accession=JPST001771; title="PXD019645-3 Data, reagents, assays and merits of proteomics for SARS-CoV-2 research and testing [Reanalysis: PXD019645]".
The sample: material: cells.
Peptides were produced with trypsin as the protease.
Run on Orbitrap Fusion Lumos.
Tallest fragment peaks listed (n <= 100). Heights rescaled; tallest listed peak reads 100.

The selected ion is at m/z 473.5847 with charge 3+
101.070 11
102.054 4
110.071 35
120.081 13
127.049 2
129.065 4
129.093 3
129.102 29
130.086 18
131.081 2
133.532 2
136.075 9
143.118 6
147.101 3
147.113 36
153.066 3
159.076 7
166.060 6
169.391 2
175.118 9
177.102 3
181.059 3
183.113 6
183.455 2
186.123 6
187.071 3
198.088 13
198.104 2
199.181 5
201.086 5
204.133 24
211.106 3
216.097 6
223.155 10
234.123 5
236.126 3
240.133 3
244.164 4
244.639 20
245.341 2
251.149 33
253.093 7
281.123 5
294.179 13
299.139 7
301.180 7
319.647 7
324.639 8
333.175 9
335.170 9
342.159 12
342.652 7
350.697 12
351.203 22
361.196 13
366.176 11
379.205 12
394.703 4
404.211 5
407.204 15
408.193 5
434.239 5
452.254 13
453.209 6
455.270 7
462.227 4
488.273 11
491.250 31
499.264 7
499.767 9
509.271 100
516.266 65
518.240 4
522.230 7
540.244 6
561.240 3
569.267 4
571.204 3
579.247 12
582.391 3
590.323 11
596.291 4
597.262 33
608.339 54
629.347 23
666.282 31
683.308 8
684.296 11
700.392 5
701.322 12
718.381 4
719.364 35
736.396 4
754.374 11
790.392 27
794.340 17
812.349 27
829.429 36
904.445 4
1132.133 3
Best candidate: HLQHLAEVSAEGK - 0.99
Calculated mass: 1417.7314 Da
Mass error: +0.6 ppm
Measured neutral mass: 1417.732 Da
Stretches of unproven order: H1-L2
Fragment matches:
m/z 101.070: imm Q
m/z 102.054: imm E
m/z 110.071: imm H
m/z 129.102: y(1)-H2O
m/z 130.086: y(1)-NH3
m/z 147.113: y(1)
m/z 186.123: y(2)-H2O
m/z 204.133: y(2)
m/z 223.155: a(2)
m/z 251.149: b(2)
m/z 333.175: y(3)
m/z 350.697: b(6)²⁺
m/z 361.196: b(3)-H2O
m/z 379.205: b(3)
m/z 404.211: y(4)
m/z 488.273: a(4)
m/z 491.250: y(5)
m/z 499.264: b(9)-H2O²⁺
m/z 516.266: b(4)
m/z 629.347: b(5)
m/z 700.392: b(6)
m/z 790.392: y(8)
m/z 829.429: b(7)